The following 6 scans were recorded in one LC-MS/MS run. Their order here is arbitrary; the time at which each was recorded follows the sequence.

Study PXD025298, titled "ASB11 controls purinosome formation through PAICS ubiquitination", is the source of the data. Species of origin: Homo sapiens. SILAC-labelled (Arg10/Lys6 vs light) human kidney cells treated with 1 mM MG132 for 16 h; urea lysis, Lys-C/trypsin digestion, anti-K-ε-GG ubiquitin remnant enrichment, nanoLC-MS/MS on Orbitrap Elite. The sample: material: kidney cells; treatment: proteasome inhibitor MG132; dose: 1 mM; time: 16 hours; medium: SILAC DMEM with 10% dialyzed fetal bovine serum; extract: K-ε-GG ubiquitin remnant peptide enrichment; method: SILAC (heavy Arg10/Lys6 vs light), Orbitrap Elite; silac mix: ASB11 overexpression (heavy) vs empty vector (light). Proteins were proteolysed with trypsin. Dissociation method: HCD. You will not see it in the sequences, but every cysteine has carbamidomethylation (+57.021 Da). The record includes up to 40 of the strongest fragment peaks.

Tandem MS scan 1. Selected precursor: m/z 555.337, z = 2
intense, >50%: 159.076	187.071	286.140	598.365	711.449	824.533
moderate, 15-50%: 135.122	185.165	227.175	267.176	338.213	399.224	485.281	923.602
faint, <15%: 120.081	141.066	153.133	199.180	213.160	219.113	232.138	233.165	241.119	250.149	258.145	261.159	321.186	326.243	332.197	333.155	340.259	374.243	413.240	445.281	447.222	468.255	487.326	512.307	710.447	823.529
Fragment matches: {"y1 +K[Label:13C(6)]": 153.133, "y2 +N": 267.176, "y3 +A": 338.213, "y4 +F": 485.281, "y5 +L": 598.365, "y6 +L": 711.449, "y7 +L": 824.533, "y8 +V": 923.602, "b2 +DA": 187.071, "b3 +V": 286.140, "b4 +L": 399.224, "b5 +L": 512.307, "y1-H2O": 135.122, "y2-NH3": 250.149, "y3-NH3": 321.186, "y4-NH3": 468.255, "a2": 159.076, "a3": 258.145, "internal VL-CO": 185.165, "internal LL-CO": 199.180, "internal VL": 213.160, "internal FA": 219.113, "internal LL": 227.175, "internal LF-CO": 233.165, "internal LF": 261.159, "internal VLL": 326.243, "internal LFA": 332.197, "internal FAN": 333.155, "internal LLL": 340.259, "internal LLF": 374.243, "internal LLFA": 445.281, "internal LLLF": 487.326, "imm(F)": 120.081}
Top hit: DAVLLLFANK[Label:13C(6)]
Probability: 99%
Recorded at 71.3 min

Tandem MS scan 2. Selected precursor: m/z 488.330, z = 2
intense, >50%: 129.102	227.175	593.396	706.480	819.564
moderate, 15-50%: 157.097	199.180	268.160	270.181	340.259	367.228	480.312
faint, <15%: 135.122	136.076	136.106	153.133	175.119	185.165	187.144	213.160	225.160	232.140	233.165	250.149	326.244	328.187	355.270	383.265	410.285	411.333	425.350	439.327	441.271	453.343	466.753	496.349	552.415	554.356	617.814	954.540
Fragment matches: {"y1 +K[Label:13C(6)]": 153.133, "y2 +D": 268.160, "y3 +V": 367.228, "y4 +I": 480.312, "y5 +L": 593.396, "y6 +L": 706.480, "y7 +I": 819.564, "y7²⁺": 410.285, "b2 +GV": 157.097, "b3 +I": 270.181, "b4 +L": 383.265, "b5 +L": 496.349, "y1-H2O": 135.122, "y1-NH3": 136.106, "y2-H2O": 250.149, "a2": 129.102, "a4": 355.270, "internal VI-CO": 185.165, "internal IL-CO": 199.180, "internal VI": 213.160, "internal IL": 227.175, "internal VIL": 326.244, "internal IVD": 328.187, "internal ILL": 340.259, "internal VILL": 439.327, "internal LIVD": 441.271, "internal ILLI": 453.343}
Top hit: GVILLIVDK[Label:13C(6)]
Probability: 99%
Recorded at 62.9 min

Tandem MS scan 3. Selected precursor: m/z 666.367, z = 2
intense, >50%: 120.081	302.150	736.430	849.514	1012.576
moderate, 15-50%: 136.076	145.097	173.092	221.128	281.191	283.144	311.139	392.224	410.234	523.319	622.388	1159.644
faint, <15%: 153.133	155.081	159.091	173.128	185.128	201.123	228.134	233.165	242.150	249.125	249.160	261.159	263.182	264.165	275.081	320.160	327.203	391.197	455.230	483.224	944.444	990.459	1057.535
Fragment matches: {"y1 +K[Label:13C(6)]": 153.133, "y2 +Q": 281.191, "y3 +E": 410.234, "y4 +L": 523.319, "y5 +V": 622.388, "y6 +N": 736.430, "y7 +L": 849.514, "y8 +Y": 1012.576, "y9 +F": 1159.644, "b2 +AT": 173.092, "b3 +F": 320.160, "b4 +Y": 483.224, "y2-H2O": 263.182, "y2-NH3": 264.165, "y3-H2O": 392.224, "b2-H2O": 155.081, "b3-H2O": 302.150, "a2": 145.097, "a4": 455.230, "internal TF-CO": 221.128, "internal LN": 228.134, "internal TF": 249.125, "internal FY-CO": 283.144, "internal FY": 311.139, "internal LNV": 327.203, "internal YLN": 391.197, "imm(F)": 120.081, "imm(Y)": 136.076}
Top hit: ATFYLNVLEQK[Label:13C(6)]
Probability: 99%
Recorded at 64.0 min

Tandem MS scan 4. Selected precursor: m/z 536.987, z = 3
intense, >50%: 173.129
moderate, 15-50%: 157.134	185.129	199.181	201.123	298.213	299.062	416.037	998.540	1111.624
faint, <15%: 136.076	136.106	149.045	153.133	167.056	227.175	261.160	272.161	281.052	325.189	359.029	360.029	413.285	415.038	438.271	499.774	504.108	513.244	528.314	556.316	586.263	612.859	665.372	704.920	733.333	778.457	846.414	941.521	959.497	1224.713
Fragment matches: {"y1 +K[Label:13C(6)]": 153.133, "y3 +FL": 413.285, "y4 +D": 528.314, "y5 +H": 665.372, "y6 +L": 778.457, "y7 +Y": 941.521, "y8 +G": 998.540, "y8²⁺": 499.774, "y9 +L": 1111.624, "y9²⁺": 556.316, "y10 +L": 1224.713, "y10²⁺": 612.859, "y12²⁺ +AL": 704.920, "b2 +SL": 201.123, "b3 +A": 272.161, "y1-NH3": 136.106, "a2": 173.129, "internal LA-CO": 157.134, "internal LA": 185.129, "internal LL-CO": 199.181, "internal LL": 227.175, "internal FL": 261.160, "internal LAL": 298.213, "internal LHDF": 513.244, "imm(Y)": 136.076}
Top hit: SLALLLGYLHDFLK[Label:13C(6)]
Probability: 99%
Recorded at 99.8 min

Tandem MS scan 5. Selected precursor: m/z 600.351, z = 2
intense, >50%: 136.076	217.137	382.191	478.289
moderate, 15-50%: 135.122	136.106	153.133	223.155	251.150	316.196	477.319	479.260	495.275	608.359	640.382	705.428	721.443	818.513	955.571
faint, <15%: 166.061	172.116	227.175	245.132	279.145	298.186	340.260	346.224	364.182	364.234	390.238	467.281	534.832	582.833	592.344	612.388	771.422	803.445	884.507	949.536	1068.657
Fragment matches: {"y1 +K[Label:13C(6)]": 153.133, "y2 +Y": 316.196, "y3 +Y": 479.260, "y4 +L": 592.344, "y5 +L": 705.428, "y6 +I": 818.513, "y7 +H": 955.571, "y7²⁺": 478.289, "y8 +I": 1068.657, "y8²⁺": 534.832, "b2 +MI": 245.132, "b3 +H": 382.191, "b4 +I": 495.275, "b5 +L": 608.359, "b6 +L": 721.443, "b7 +Y": 884.507, "y1-H2O": 135.122, "y1-NH3": 136.106, "y2-H2O": 298.186, "b3-H2O": 364.182, "a2": 217.137, "a4": 467.281, "internal IH-CO": 223.155, "internal IL": 227.175, "internal IH": 251.150, "internal ILL": 340.260, "internal IHI": 364.234, "internal LLY": 390.238, "internal IHIL": 477.319, "imm(Y)": 136.076}
Top hit: MIHILLYYK[Label:13C(6)]
Probability: 99%
Recorded at 59.8 min

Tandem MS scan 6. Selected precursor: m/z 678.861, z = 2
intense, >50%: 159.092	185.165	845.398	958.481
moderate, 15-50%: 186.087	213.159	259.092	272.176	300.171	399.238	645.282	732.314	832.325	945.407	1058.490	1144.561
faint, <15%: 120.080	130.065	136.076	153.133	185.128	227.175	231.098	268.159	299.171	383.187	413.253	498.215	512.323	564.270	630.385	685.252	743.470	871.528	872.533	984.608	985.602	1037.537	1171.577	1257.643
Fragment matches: {"y1 +K[Label:13C(6)]": 153.133, "y2 +D": 268.159, "y3 +D": 383.187, "y4 +D": 498.215, "y5 +F": 645.282, "y6 +S": 732.314, "y7 +L": 845.398, "y8 +L": 958.481, "y9 +W": 1144.561, "y10 +L": 1257.643, "b2 +VL": 213.159, "b3 +W": 399.238, "b4 +L": 512.323, "y9-NH3²⁺": 564.270, "a2": 185.165, "internal LL": 227.175, "internal LW-CO": 272.176, "internal LW": 300.171, "internal LWL": 413.253, "imm(F)": 120.080, "imm(W)": 159.092}
Top hit: VLWLLSFDDDK[Label:13C(6)]
Probability: 99%
Recorded at 82.9 min